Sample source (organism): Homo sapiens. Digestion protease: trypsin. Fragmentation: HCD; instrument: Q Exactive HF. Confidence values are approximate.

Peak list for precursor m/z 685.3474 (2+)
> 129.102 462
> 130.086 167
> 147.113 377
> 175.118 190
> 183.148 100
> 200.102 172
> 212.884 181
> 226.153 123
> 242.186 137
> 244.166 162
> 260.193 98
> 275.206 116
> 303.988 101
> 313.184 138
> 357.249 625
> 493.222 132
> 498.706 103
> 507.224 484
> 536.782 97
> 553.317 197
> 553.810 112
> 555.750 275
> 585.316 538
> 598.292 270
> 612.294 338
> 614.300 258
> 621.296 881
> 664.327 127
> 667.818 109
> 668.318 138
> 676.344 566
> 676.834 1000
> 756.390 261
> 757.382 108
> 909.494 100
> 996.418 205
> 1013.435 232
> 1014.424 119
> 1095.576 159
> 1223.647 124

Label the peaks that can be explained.
147.11  y1
260.19  y2
357.25  y3
756.39  y6
614.30  b5
1013.44  b8
507.22  b8++
555.75  b9++
612.29  b10++
129.10  y1-H2O
130.09  y1-NH3
242.19  y2-H2O
598.29  y10-H2O++
996.42  b8-NH3
498.71  b8-NH3++
676.34  parent-H2O++
676.83  parent-NH3++

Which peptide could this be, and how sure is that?
* RRGEDMMHPLK, 99%